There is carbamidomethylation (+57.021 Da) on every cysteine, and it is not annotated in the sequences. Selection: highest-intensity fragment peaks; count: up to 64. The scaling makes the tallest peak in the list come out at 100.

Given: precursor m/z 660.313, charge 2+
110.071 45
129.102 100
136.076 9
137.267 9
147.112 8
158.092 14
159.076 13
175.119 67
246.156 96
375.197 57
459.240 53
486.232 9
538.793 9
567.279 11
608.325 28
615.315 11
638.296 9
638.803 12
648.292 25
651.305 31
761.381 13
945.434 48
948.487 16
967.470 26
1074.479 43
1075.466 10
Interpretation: GETDRLGTDEAR
Probability: 99%
Molecular formula: C51H86N18O23; Calculated monoisotopic mass: 1318.6113 Da; Matched intensity: 61%; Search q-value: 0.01; Source protein: Arpin (DPMN_094803, A0A9D4R299); Protein's organism: Dreissena polymorpha
Ions assigned: y(1)-NH3+ = 158.092, a(2)+ = 159.076, y(1)+ = 175.119, y(2)+ = 246.156, y(3)+ = 375.197, y(8)++ = 459.240, y(10)++ = 567.279, y(6)+ = 648.292, parent-H2O++ = 651.305, y(7)+ = 761.381, b(9)+ = 945.434, b(10)+ = 1074.479

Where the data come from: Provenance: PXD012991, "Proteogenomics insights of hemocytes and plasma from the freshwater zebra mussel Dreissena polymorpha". organism=Dreissena polymorpha. Digest: trypsin. Note that the instrument was Q Exactive.